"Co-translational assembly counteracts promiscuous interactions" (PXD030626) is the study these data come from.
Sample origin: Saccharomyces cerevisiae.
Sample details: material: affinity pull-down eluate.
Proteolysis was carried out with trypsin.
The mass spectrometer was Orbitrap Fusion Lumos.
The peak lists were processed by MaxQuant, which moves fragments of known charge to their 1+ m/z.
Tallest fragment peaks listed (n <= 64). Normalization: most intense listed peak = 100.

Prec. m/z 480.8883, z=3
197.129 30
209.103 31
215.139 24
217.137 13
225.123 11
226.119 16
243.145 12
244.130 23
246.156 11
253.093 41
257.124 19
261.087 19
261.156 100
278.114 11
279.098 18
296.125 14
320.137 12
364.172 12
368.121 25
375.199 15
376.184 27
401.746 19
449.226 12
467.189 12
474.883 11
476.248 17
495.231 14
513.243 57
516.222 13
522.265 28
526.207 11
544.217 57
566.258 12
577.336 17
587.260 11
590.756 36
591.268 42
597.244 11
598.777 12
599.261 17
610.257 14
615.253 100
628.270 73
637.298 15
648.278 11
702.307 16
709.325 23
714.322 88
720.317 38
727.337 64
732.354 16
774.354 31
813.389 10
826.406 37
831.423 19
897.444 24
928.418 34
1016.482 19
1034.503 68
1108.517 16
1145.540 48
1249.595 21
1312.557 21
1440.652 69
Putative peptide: [+27.9949]-YSQHAVVDHDNK (confidence 80%) / YS[+27.9949]QHAVVDHDNK (confidence 5%)
These differ only in where the modification sits.
Protein match: Nucleoporin NUP159 (NUP159, P40477); Precursor neutral mass: 1439.643 Da
Fragment ions for the leading candidate:
ion	m/z
y2	261.156
b5	615.253
b6	714.322
y5	628.270
precursor	1440.652
y9	1034.503
y6	727.337
b4	544.217
y4	513.243
y10-NH3	1145.540
internal DH	253.093
y7	826.406
b10++	590.756
b8	928.418
internal HA	209.103
y3	376.184
internal DHD	368.121
y8	897.444
y2-NH3	244.130
y6-H2O	709.325
y11	1249.595
y4++	257.124
b2-H2O	261.087
b2	279.098
y4-H2O	495.231
y5-H2O	610.257
a4	516.222
y8++	449.226
internal VDHD	467.189
y2-H2O	243.145
y6++	364.172
b4-H2O	526.207
precursor-H2O+++	474.883
b5-H2O	597.244
a5	587.260
b7	813.389